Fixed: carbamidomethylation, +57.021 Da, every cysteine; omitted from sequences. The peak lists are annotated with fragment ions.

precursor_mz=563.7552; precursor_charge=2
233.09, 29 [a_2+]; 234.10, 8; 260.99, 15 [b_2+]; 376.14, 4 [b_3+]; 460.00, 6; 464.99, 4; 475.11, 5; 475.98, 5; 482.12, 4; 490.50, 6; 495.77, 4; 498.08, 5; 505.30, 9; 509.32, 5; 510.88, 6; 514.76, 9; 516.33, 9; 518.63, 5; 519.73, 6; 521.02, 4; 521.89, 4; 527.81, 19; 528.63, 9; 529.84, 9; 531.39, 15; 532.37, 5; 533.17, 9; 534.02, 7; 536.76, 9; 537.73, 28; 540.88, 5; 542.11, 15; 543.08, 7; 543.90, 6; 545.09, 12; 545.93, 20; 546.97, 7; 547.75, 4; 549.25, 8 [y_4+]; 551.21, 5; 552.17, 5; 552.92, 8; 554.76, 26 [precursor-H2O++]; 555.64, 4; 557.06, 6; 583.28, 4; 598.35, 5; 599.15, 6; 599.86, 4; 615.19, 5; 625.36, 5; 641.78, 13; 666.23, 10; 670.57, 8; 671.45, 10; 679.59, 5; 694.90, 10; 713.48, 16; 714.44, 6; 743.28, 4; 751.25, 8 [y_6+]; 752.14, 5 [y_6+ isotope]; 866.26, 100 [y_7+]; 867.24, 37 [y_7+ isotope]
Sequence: FLDDSWESK (confidence 95%)
PTMs: none | Chemical formula: C51H71N11O18 | Error: -1.8 ppm | Bond coverage: 3 of 8 | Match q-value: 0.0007 | Observed mass: 1125.496 Da | Order not fixed by the main ion series: F1-L2, D4-S5, W6-K9

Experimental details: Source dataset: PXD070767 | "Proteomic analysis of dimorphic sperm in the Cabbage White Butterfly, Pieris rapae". Species sampled: Pieris rapae rapae. Experimental condition: health: wild-caught adult male. Digest: trypsin. Precursors were fragmented using CID; instrument: Orbitrap Fusion Lumos. Fragment m/z values are accurate only to about 0.5.